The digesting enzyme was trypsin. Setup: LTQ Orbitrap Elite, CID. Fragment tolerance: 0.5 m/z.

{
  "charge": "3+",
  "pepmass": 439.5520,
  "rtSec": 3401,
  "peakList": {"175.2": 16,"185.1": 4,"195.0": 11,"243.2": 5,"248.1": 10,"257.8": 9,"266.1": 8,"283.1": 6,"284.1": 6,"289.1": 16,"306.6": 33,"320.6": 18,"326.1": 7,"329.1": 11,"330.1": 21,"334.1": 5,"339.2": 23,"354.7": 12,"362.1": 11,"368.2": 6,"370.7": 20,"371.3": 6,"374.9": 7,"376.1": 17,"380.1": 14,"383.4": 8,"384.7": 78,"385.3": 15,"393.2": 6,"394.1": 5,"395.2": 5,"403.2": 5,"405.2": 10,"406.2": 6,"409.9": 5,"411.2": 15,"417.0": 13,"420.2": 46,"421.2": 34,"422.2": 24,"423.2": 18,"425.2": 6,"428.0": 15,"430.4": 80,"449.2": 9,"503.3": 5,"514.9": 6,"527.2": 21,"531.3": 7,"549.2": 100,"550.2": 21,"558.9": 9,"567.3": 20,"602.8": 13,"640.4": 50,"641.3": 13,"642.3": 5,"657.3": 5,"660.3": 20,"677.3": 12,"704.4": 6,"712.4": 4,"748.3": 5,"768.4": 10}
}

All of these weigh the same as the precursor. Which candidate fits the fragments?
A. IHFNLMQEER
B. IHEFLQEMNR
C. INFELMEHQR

Answer: B

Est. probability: 99%
Ions assigned:
- y4, 549.2
- b6^2, 384.7
- b5, 640.4
- y3, 420.2
- y5^2, 339.2
- b4, 527.2
- y4 13C, 550.2
- b5^2, 320.6
- y1, 175.2
- y2, 289.1
- b3, 380.1
- b5 13C, 641.3
- y9^2, 602.8
- y5, 677.3
- b3-18, 362.1
- b6, 768.4
- b7^2, 449.2
- b8^2, 514.9
- y3-17, 403.2